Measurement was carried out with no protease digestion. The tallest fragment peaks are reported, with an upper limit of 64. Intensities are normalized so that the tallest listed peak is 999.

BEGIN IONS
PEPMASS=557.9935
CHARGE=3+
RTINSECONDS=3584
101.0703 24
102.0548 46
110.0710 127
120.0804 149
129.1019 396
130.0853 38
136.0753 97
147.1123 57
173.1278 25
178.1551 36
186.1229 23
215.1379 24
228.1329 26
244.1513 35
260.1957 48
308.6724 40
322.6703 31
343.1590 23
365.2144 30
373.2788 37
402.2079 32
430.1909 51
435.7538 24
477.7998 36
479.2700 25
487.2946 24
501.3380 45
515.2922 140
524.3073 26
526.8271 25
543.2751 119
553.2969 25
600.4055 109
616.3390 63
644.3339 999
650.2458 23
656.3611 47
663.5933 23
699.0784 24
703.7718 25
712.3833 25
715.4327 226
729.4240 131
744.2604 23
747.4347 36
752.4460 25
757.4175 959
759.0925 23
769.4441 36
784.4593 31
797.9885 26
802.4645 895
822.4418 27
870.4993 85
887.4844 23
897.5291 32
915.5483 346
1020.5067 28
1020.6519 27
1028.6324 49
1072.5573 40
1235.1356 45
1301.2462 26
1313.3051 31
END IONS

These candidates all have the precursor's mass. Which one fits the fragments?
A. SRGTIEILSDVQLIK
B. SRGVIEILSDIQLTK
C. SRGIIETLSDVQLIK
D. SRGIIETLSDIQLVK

The answer is SRGTIEILSDVQLIK, option A.

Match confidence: very strong
Annotated peaks: b6 644.3339; b7 757.4175; y7 802.4645; y1-H2O 129.1019; y8 915.5483; y6 715.4327; b5 515.2922; a7 729.4240; y5 600.4055; b8 870.4993; a6 616.3390; y1 147.1123; int SDVQ 430.1909; y9 1028.6324; y2 260.1957; imm. E 102.0548; y4 501.3380; b10 1072.5573; y1-NH3 130.0853; y3 373.2788; y8-H2O 897.5291; b4 402.2079; b6++ 322.6703; y7-H2O 784.4593; int VQ 228.1329; b9++ 479.2700; imm. Q 101.0703; b8++ 435.7538; int TI 215.1379; a5 487.2946; int DVQ 343.1590